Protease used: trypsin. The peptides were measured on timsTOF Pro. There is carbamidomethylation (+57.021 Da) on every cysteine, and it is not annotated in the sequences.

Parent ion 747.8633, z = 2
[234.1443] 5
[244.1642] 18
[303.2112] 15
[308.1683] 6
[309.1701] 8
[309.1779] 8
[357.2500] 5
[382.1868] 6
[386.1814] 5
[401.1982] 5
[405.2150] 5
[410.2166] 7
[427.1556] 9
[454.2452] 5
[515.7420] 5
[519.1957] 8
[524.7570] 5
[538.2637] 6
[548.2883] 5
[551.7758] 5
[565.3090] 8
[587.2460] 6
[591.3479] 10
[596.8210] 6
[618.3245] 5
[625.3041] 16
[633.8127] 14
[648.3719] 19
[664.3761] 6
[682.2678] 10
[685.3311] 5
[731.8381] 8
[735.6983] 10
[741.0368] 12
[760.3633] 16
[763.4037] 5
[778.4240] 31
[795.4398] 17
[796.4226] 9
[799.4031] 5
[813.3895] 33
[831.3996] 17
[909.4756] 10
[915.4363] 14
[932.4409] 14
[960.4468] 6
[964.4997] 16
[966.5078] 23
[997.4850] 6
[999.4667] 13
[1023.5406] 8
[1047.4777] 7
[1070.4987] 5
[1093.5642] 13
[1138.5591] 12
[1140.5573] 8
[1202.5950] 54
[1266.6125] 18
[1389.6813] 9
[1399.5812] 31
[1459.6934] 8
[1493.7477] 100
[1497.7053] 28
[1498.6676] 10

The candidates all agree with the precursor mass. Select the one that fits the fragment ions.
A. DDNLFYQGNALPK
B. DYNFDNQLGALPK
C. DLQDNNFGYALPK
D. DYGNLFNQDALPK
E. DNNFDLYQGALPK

Answer: C

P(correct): 0.99
Peak annotations: y2 = 244.1642, y3 = 357.2500, y5 = 591.3479, y6 = 648.3719, y7 = 795.4398, y8 = 909.4756, y9 = 1023.5406, y10 = 1138.5591, y11 = 1266.6125, y11^2 = 633.8127, y7-NH3 = 778.4240, y11-NH3^2 = 625.3041, b6-H2O = 682.2678, internal-GYAL = 405.2150